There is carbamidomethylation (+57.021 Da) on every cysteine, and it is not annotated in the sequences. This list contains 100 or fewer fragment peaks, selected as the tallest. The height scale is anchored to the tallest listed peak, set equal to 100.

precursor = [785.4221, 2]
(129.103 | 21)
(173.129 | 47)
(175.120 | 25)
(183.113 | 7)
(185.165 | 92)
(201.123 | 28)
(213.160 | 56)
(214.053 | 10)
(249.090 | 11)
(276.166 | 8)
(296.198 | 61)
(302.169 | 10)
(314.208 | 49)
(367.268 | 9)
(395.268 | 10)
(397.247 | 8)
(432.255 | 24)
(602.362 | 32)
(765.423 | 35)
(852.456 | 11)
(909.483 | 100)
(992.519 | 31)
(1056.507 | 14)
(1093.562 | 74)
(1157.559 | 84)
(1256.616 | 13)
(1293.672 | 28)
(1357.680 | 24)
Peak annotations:
- internal VT-CO, 173.13
- y1, 175.12
- internal VT-H2O, 183.11
- a2, 185.17
- internal VT, 201.12
- b2, 213.16
- internal TM(ox), 249.09
- y2, 276.17
- b3-H2O, 296.20
- internal TVT, 302.17
- b3, 314.21
- b4-H2O, 395.27
- y4, 432.26
- y6, 602.36
- y7, 765.42
- y8, 852.46
- y9, 909.48
- y10-CH4SO, 992.52
- y10, 1056.51
- y11-CH4SO, 1093.56
- y11, 1157.56
- y12, 1256.62
- y13-CH4SO, 1293.67
- y13, 1357.68
Top hit: LVTVTM(ox)GSYGIGVTR
How sure: secure, 99%
Precursor error: +4.1 ppm | Explained intensity: 95% | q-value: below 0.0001 | Stretches of unproven order: L1-V2, G10-I11, G12-V13

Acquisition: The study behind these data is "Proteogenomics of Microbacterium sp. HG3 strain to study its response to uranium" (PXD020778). Origin (species): Microbacterium sp. Sample details: strain: HG3. Digestion of the proteins employed trypsin. Instrument used: Q Exactive HF.